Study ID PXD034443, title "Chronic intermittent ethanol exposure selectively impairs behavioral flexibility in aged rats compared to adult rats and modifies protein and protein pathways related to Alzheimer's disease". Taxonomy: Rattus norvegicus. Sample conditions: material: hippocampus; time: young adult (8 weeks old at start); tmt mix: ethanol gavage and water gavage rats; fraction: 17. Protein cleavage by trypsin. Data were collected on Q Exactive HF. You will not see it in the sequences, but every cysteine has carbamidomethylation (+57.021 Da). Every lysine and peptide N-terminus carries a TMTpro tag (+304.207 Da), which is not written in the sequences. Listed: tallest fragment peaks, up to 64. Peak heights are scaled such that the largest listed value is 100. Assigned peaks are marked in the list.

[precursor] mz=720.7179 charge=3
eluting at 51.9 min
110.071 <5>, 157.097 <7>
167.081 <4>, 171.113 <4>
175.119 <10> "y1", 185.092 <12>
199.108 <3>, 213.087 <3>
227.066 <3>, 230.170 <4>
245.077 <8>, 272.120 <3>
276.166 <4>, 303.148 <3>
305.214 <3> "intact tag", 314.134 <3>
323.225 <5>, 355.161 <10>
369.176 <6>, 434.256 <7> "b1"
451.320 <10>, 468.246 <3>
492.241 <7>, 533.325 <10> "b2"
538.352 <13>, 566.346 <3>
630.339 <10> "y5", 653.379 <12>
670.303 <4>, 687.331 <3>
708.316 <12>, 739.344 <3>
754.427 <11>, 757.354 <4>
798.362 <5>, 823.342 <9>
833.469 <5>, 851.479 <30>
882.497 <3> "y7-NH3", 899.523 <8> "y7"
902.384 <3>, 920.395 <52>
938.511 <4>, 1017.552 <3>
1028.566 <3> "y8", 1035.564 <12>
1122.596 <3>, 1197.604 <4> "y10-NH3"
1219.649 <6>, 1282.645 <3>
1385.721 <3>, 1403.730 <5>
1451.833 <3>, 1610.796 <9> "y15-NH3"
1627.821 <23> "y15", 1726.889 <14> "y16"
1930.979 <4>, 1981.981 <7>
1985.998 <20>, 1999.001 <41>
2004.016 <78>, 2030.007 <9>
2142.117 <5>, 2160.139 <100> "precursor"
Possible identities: {"EVPSGTAGEEIRPLMNR": "90%"}
Modifications: only the fixed ones; Theoretical neutral mass: 2159.1329 Da; Share of listed intensity explained: 30%; Bond coverage: 6 of 16; Observed mass: 2159.132 Da